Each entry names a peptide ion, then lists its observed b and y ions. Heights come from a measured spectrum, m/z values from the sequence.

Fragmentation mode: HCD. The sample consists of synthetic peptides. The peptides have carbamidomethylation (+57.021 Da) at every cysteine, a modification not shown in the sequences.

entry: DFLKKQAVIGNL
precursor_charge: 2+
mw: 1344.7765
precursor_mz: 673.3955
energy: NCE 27
mz: [246.1448,263.1026,303.1663,376.1867,416.2504,522.3160,542.3478,550.8268,607.8482,615.8821,632.3766,760.4352,831.4723,842.5094,930.5407,970.6044,1043.6248,1100.6462]
RelativeIntensity: [375,999,375,375,624,500,375,250,749,375,125,125,250,375,749,250,500,250]
ion: ["y2","b2","y3","b3","y4","b9(2+)","y10(2+)","b10(2+)","b11(2+)","y11(2+)","b5","b6","b7","y8","b8","y9","b9","b10"]

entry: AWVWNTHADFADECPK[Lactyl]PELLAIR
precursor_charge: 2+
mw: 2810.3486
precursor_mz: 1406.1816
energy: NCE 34
mz: [175.1190,258.1237,288.2030,357.1921,359.2401,472.3242,543.2714,585.4083,657.3143,758.3621,811.5036,895.4210,966.4581,1081.4850,1108.6725,1228.5535,1414.6174]
RelativeIntensity: [585,999,115,434,234,194,73,341,80,125,743,188,168,177,661,253,99]
ion: ["y1","b2","y2","b3","y3","y4","b4","y5","b5","b6","y7","b7","b8","b9","y9","b10","b12"]

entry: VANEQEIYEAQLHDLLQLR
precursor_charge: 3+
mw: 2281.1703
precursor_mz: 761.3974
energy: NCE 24
mz: [171.1128,175.1190,285.1557,288.2030,414.1983,416.2616,447.7614,504.3035,529.3456,542.2569,568.3328,603.8513,642.4297,668.3726,671.2995,749.9042,757.4567,784.3835,806.4463,870.9676,894.5156,934.9969,947.4469,999.5182,1007.5997,1056.5397,1076.4895,1092.0582,1135.6582,1206.6953,1335.7379,1498.8013]
RelativeIntensity: [360,40,230,20,240,40,50,40,40,130,60,180,50,230,100,999,100,60,669,859,130,759,20,380,60,589,10,210,30,30,20,20]
ion: ["b2","y1","b3","y2","b4","y3","y7(2+)","y8(2+)","y4","b5","y9(2+)","y10(2+)","y5","y11(2+)","b6","y12(2+)","y6","b7","y13(2+)","y14(2+)","y7","y15(2+)","b8","y16(2+)","y8","y17(2+)","b9","y18(2+)","y9","y10","y11","y12"]

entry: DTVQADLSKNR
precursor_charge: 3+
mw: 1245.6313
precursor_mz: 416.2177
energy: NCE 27
mz: [175.1190,217.0819,252.6481,289.1619,309.1901,316.1503,366.7036,402.2221,417.2568,466.2514,504.2889,515.7856,566.3094,617.3729,732.3999,803.4370,931.4955]
RelativeIntensity: [102,356,34,102,203,17,102,542,135,880,406,999,34,220,271,559,51]
ion: ["y1","b2","y4(2+)","y2","y5(2+)","b3","y6(2+)","y7(2+)","y3","y8(2+)","y4","y9(2+)","y10(2+)","y5","y6","y7","y8"]

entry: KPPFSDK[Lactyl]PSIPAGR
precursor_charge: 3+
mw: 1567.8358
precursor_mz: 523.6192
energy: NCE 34
mz: [175.1190,200.6188,226.1550,232.1404,279.1577,303.1775,323.2078,349.2032,400.2303,436.7292,449.2613,470.2762,485.2556,506.7747,513.3143,528.7717,557.3082,600.3464,672.3351,697.3992,872.4512,897.5153,1056.5360,1169.6201]
RelativeIntensity: [136,157,44,34,4,103,7,54,999,34,6,20,11,8,98,10,12,126,70,354,253,5,76,24]
ion: ["y1","y4(2+)","b2","y2","b5(2+)","y3","b3","y7(2+)","y4","b7(2+)","y8(2+)","b4","b8(2+)","y9(2+)","y5","b9(2+)","b5","y6","b6","y7","b7","y8","b9","b10"]

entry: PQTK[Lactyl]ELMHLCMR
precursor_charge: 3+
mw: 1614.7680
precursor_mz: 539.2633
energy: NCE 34
mz: [175.1190,226.1186,306.1594,327.1663,358.6702,519.2579,527.2824,656.3250,769.4091,900.4495]
RelativeIntensity: [999,758,280,261,276,106,199,488,209,164]
ion: ["y1","b2","y2","b3","y5(2+)","b8(2+)","b4","b5","b6","b7"]

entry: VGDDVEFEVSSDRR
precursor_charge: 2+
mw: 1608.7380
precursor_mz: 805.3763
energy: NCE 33
mz: [157.0972,175.1190,272.1241,331.2201,387.1510,424.7147,486.2195,498.2489,562.7702,612.3044,615.2620,620.3110,669.8179,719.3795,727.3313,755.8420,762.3304,848.4221,891.3730,990.4415,995.4905,1124.5331,1223.6014,1279.5325,1435.6335,1453.6554]
RelativeIntensity: [50,566,121,927,461,37,95,279,128,999,80,90,794,107,125,131,46,68,138,55,79,91,19,90,85,145]
ion: ["b2","y1","b3","y2","b4","y7(2+)","b5","y8(2+)","y9(2+)","y10(2+)","b6","y5","y11(2+)","y6","y12(2+)","y13(2+)","b7","y7","b8","b9","y8","y9","y10","b12","b13","y12"]

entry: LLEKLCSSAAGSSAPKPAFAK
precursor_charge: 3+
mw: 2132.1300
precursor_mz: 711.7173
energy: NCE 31
mz: [147.1128,218.1499,227.1754,356.2180,365.2183,379.2175,379.7316,415.2502,422.7335,436.2554,458.7662,466.2495,484.3130,501.7681,502.2822,530.7929,533.3082,537.2866,565.7974,566.3115,597.3970,601.8300,609.3134,645.3461,661.4032,688.3480,688.8621,757.4277,758.4559,768.8774,825.4194,829.4930,844.4597,889.4669,916.5251,931.4918,953.9882,958.5009,994.0195,1002.5289,1003.5571,1060.5786,1073.5659,1130.5874,1131.6157,1202.6528,1217.6195,1289.6848,1304.6515,1375.6886,1376.7168,1536.7476]
RelativeIntensity: [220,160,340,120,80,20,260,90,20,30,70,50,80,90,140,140,619,80,70,170,230,70,40,60,70,20,130,90,999,380,280,200,60,220,270,80,200,30,30,150,240,420,80,50,190,40,30,40,10,60,80,10]
ion: ["y1","y2","b2","b3","y3","b6(2+)","y7(2+)","y8(2+)","b7(2+)","y4","y9(2+)","b8(2+)","b4","b9(2+)","y10(2+)","y11(2+)","y5","b10(2+)","b11(2+)","y12(2+)","b5","y13(2+)","b12(2+)","y14(2+)","y6","b14(2+)","y15(2+)","b6","y7","y16(2+)","y17(2+)","y8","b7","y18(2+)","y9","b8","y19(2+)","b19(2+)","b20(2+)","b9","y10","y11","b10","b11","y12","y13","b12","y14","b13","b14","y15","y16"]